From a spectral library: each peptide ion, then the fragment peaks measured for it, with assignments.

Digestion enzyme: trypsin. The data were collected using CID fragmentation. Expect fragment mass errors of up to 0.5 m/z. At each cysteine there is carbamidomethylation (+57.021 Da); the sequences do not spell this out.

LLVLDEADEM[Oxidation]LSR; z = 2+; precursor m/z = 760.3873
1081.41  1.00 <y9>, 743.12  0.81, 742.19  0.76,
751.47  0.64 <precursor-H2O++>, 748.13  0.62, 647.27  0.55 <y11++>,
1194.49  0.54 <y10>, 750.46  0.50, 780.95  0.42,
719.72  0.41, 837.27  0.40 <y7>, 740.04  0.40,
688.35  0.39, 743.93  0.39, 723.16  0.36,
702.33  0.36, 733.38  0.35, 726.26  0.35,
1161.54  0.35, 966.30  0.33 <y8>, 725.17  0.30,
1293.65  0.30 <y11>, 1258.56  0.29 <b11>, 724.06  0.29,
1082.37  0.28 <y9 isotope>, 709.77  0.23, 651.36  0.23 <y5>,
684.43  0.22, 860.27  0.22, 749.02  0.22,
1001.18  0.22, 832.32  0.21, 1276.57  0.21 <y11-NH3>,
838.30  0.20 <y7 isotope>, 738.68  0.20, 653.84  0.19,
630.45  0.19, 375.16  0.19 <y3>, 833.63  0.19,
869.58  0.19, 625.48  0.19, 683.23  0.19 <b6>,
731.30  0.18, 326.33  0.18 <b3>, 522.26  0.18 <y4>,
874.58  0.18, 677.97  0.18, 680.27  0.17,
943.49  0.17, 734.35  0.17, 674.19  0.17,
595.27  0.16, 1195.52  0.16 <y10 isotope>, 633.33  0.16 <y5-H2O>,
967.43  0.16 <y8 isotope>, 1162.49  0.16, 1294.58  0.16 <y11 isotope>,
745.14  0.15, 1067.76  0.15, 717.47  0.15,
1020.64  0.15, 1145.47  0.15 <b10>, 678.99  0.15,
227.16  0.15 <b2>
Confidence: confident

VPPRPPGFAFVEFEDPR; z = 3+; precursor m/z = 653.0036
843.59  1.00 <b15++>, 881.13  0.45 <y15++>, 272.14  0.23 <y2>,
636.09  0.23, 643.83  0.22, 635.17  0.20,
583.49  0.17 <b11++>, 633.06  0.14, 844.43  0.14,
533.96  0.12 <b10++>, 634.20  0.12, 792.32  0.10 <y6>,
617.11  0.09, 570.94  0.09, 612.19  0.09,
663.23  0.08 <y5>, 644.82  0.08, 786.10  0.08 <b14++>,
640.85  0.08, 721.44  0.08 <b13++>, 793.57  0.08,
631.96  0.07, 618.43  0.07, 490.17  0.07,
853.56  0.06, 553.27  0.06, 817.46  0.06,
577.23  0.06, 629.16  0.05, 871.49  0.05,
854.48  0.05, 619.28  0.05, 881.88  0.05,
598.51  0.05, 592.25  0.05, 891.46  0.05 <y7>,
626.50  0.05, 872.34  0.05, 594.85  0.05,
630.53  0.04, 491.26  0.04, 488.29  0.04,
620.15  0.04, 845.20  0.04, 625.58  0.04,
819.62  0.04, 641.57  0.04, 460.28  0.04 <b9++>,
602.31  0.04, 865.34  0.04, 535.01  0.04,
570.07  0.04, 511.32  0.04, 608.00  0.04,
588.22  0.03, 882.49  0.03, 993.47  0.03,
780.38  0.03, 919.51  0.03 <b9>, 600.27  0.03,
524.45  0.03, 614.41  0.03, 599.29  0.03,
585.74  0.03
Confidence: confident

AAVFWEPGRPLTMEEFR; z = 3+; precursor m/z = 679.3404
666.95  1.00 <y11++>, 898.08  0.86 <y14++>, 825.05  0.65,
663.04  0.58, 731.45  0.52 <y12++>, 661.99  0.51,
824.30  0.51 <y13++>, 632.09  0.50 <y15+++>, 661.09  0.40,
670.10  0.35, 667.79  0.35, 599.06  0.33 <y14+++>,
663.95  0.29, 670.70  0.29, 947.77  0.26 <y15++>,
660.41  0.25, 898.86  0.23, 659.27  0.22,
596.90  0.21, 572.86  0.21, 645.18  0.19,
635.08  0.17, 575.23  0.17 <b5>, 625.99  0.16,
794.79  0.16, 579.98  0.16, 668.83  0.16,
793.34  0.14 <b14++>, 642.83  0.13, 638.48  0.13,
643.99  0.13, 578.85  0.13, 704.37  0.13 <b6>,
652.67  0.12, 597.70  0.12, 874.59  0.12,
904.80  0.12, 641.50  0.12, 588.39  0.12,
658.03  0.12, 648.73  0.12, 887.48  0.11,
611.91  0.11, 850.37  0.11, 632.96  0.11,
858.22  0.11 <b15++ or b8>, 855.68  0.11, 549.25  0.11,
591.15  0.10, 849.11  0.10, 657.23  0.10,
744.47  0.10, 694.35  0.10, 595.24  0.10,
621.25  0.09, 655.23  0.09, 1157.53  0.09,
389.18  0.09 <b4>, 562.21  0.09 <y4-H2O>, 581.05  0.09,
829.94  0.09, 617.73  0.09, 583.78  0.09,
649.76  0.08
Confidence: confident